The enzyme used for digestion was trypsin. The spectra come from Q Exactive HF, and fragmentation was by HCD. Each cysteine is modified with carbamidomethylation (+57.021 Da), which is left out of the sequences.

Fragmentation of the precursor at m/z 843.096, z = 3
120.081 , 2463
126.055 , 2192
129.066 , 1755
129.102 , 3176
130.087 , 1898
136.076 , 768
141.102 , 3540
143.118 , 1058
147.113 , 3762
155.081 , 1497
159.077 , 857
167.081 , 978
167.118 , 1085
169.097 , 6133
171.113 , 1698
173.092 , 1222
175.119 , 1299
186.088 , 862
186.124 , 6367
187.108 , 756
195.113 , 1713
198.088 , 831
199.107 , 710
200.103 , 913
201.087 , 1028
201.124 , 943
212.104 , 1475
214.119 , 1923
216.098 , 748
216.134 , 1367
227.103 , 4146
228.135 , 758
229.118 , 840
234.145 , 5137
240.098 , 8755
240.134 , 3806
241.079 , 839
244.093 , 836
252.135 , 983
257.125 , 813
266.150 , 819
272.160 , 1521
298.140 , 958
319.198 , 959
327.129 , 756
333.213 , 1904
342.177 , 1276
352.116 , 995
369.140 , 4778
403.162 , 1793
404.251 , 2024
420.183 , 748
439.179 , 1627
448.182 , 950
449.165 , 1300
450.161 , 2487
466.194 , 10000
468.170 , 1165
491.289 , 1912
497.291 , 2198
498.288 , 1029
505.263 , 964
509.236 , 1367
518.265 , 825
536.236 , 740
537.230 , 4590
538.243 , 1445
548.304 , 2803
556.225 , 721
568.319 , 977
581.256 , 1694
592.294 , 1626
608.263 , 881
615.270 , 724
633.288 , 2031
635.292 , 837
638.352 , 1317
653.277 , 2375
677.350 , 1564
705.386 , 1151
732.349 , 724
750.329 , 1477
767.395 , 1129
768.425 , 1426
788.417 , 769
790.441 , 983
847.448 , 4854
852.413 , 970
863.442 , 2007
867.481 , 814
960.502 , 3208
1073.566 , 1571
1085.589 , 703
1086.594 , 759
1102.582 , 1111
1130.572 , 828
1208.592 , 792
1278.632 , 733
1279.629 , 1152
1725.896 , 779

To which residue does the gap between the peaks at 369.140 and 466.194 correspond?
The gap equals 97.054 and corresponds to proline (P), which has a residue mass of 97.053.

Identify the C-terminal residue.
Lysine (K)

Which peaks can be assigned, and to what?
147.113 (y1 +K); 234.145 (y2 +S); 333.213 (y3 +V); 404.251 (y4 +A); 491.289 (y5 +S); 548.304 (y6 +G); 677.350 (y7 +E); 790.441 (y8 +L); 847.448 (y9 +G); 1725.896 (y17); 863.442 (y17(2+)); 960.502 (y19(2+) +PP); 240.098 (b2 +(pyro)-QQ); 369.140 (b3 +E); 466.194 (b4 +P); 537.230 (b5 +A); 608.263 (b6 +A); 129.102 (y1-H2O); 130.087 (y1-NH3); 216.134 (y2-H2O); 352.116 (b3-NH3); 448.182 (b4-H2O); 449.165 (b4-NH3); 212.104 (a2); 509.236 (a5); 198.088 (internal-GSA-H2O); 216.098 (internal-GSA); 240.134 (internal-PAA); 266.150 (internal-APP); 298.140 (internal-EPA); 439.179 (internal-PPED); 518.265 (internal-PPPPE); 536.236 (internal-PPPED); 556.225 (internal-PEDVD); 633.288 (internal-PPPPED); 653.277 (internal-PPEDVD)

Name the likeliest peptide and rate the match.
1. (pyro)-QQEPAAPPPPEDVDLLGLEGSAVSK (prob. 99%)

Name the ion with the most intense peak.
The identity of the m/z 466.194 peak is b4: the first 4 residues (QQEP), charge 1+.

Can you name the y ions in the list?
y1, y2, y3, y4, y5, y6, y7, y8, y9, y17 and y19.

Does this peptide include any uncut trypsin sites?
No.

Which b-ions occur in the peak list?
b2, b3, b4, b5 and b6.